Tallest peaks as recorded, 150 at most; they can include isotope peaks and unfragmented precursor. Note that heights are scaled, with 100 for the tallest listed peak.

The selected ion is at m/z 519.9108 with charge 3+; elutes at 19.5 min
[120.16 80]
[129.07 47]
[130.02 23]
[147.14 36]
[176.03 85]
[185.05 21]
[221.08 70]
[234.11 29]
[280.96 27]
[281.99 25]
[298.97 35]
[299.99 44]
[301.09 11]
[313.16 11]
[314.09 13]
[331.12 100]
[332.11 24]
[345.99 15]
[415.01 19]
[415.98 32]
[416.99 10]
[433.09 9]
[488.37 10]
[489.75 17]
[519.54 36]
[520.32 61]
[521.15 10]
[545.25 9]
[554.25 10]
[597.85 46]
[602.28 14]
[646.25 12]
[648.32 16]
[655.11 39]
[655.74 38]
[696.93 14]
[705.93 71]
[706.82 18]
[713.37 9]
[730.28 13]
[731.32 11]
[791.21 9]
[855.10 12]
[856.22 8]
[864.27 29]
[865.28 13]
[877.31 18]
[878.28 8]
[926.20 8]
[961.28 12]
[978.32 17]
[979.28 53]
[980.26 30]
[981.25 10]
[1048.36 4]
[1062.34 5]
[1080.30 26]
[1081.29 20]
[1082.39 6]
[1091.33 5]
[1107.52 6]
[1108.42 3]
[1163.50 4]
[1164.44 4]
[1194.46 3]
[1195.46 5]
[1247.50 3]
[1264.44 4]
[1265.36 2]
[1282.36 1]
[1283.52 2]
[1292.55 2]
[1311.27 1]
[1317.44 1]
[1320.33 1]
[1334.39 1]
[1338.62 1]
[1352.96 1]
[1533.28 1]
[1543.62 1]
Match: FTDSETFQRDPSK
Confidence in the match: almost certain
Modifications: none
Explained intensity: 47%
Bond coverage: 11 of 12
Precursor neutral mass: 1556.711 Da
Peak annotations: y1 = 147.14; y2 = 234.11; y3 = 331.12; y5 = 602.28; y6 = 730.28; y7 = 877.31; y8 = 978.32; y8²⁺ = 489.75; y9 = 1107.52; y9²⁺ = 554.25; y10 = 1194.46; y10²⁺ = 597.85; y11²⁺ = 655.11; y12²⁺ = 705.93; b7²⁺ = 415.01; y1-H2O = 129.07; y3-H2O = 313.16; y3-NH3 = 314.09; y6-NH3 = 713.37; y9-H2O²⁺ = 545.25; y11-NH3 = 1292.55; y11-H2O²⁺ = 646.25; y12-H2O²⁺ = 696.93; b3-H2O = 345.99; b4-H2O = 433.09; a2 = 221.08; imm. F = 120.16; y7 iso1 = 878.28; y9 iso1 = 1108.42

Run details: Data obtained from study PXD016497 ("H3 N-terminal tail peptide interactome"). Derived from Xenopus laevis. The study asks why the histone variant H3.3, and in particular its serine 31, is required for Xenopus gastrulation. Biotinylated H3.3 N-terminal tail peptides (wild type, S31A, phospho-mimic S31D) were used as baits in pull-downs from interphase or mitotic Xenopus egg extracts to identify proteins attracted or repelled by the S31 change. Experimental condition: material: egg extract; extract: biotinylated H3.3 N-terminal tail peptide pull-down, streptavidin beads. Proteolysis: trypsin. Instrument = Orbitrap Fusion; fragmentation = HCD. Fragment masses are of low resolution, good to about 0.5 m/z.